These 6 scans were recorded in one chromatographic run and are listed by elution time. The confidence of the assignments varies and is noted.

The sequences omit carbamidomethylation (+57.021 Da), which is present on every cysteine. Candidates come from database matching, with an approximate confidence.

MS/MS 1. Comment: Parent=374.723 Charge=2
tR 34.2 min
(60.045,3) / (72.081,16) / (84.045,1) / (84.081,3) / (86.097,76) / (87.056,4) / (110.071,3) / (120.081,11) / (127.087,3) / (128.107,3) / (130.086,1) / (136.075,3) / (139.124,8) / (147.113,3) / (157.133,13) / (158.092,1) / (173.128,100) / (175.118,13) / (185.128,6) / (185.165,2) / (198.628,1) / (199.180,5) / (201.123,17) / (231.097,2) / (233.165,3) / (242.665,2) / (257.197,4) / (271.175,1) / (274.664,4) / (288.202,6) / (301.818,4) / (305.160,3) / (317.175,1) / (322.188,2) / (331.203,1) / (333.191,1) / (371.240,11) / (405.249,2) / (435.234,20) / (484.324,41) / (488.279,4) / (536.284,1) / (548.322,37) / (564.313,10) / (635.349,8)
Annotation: -
Proposed peptide: no peptide assigned
Observed mass: 747.431 Da

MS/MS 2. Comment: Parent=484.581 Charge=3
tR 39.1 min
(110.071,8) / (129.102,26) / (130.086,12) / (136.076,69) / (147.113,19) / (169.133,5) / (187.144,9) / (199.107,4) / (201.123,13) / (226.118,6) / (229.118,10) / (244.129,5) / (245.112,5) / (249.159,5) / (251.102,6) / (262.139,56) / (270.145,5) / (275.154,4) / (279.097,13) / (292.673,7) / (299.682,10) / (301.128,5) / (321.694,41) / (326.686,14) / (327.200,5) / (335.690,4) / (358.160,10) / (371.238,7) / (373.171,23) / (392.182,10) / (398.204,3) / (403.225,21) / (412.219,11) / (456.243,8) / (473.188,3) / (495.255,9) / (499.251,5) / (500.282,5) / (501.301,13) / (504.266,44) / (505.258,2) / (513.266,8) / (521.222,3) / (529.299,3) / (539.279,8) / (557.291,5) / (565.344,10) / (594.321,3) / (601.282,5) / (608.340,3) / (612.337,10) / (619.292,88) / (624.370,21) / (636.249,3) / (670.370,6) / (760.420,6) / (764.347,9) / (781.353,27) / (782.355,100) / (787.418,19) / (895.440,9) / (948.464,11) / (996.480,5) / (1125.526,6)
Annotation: -
Proposed peptide: unidentified
Observed mass: 1450.721 Da

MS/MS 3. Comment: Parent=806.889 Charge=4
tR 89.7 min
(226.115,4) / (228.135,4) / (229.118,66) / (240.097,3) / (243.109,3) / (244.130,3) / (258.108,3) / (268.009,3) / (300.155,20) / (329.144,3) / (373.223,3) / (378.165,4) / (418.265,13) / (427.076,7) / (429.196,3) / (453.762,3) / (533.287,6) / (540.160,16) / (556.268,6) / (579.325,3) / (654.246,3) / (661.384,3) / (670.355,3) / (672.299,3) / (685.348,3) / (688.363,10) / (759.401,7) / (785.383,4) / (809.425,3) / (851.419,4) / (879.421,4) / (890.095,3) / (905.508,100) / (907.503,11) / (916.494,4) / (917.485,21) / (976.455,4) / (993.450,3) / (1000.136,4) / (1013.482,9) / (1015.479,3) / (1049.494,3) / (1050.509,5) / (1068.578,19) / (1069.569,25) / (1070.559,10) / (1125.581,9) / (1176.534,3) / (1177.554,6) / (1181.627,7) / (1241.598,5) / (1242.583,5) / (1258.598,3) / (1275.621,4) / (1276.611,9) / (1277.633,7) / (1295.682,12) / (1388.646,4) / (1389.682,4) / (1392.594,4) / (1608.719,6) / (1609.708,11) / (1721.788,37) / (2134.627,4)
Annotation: -
Proposed peptide: no peptide assigned
Observed mass: 3223.527 Da

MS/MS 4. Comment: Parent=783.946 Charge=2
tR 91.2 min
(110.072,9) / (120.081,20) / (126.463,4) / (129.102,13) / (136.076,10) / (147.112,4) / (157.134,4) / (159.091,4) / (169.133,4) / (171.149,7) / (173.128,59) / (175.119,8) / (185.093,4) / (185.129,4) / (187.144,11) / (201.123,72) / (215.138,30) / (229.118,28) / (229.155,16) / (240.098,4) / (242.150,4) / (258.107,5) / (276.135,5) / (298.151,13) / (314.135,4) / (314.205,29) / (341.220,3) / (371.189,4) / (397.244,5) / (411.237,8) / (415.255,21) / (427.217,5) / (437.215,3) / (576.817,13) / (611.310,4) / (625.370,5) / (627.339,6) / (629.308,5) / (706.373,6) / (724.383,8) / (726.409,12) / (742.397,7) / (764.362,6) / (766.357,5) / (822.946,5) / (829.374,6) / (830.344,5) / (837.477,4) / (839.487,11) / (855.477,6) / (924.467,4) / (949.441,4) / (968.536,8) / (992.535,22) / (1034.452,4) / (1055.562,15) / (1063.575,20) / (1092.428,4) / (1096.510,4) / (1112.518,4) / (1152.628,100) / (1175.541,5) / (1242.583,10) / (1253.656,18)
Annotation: -
Proposed peptide: unidentified
Observed mass: 1565.877 Da

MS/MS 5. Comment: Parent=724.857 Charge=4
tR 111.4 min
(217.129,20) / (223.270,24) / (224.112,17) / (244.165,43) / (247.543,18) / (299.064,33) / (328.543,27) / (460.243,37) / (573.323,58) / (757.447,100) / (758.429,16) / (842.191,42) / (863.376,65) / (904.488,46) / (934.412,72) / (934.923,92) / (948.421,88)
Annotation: -
Proposed peptide: no confident match
Observed mass: 2895.399 Da

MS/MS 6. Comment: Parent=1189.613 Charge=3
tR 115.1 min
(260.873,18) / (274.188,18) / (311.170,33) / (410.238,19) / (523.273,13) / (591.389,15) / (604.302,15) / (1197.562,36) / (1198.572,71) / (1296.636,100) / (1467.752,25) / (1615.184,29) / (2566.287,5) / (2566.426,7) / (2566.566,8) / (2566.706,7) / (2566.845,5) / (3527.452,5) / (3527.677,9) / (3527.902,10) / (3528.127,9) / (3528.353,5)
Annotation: -
Proposed peptide: no reliable match
Observed mass: 3565.817 Da

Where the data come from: The sample analysed here came from Sordaria macrospora. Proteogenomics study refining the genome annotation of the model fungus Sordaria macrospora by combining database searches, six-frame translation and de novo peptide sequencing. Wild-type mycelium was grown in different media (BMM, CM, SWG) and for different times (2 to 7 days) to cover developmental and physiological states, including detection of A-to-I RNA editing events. Enzyme: trypsin.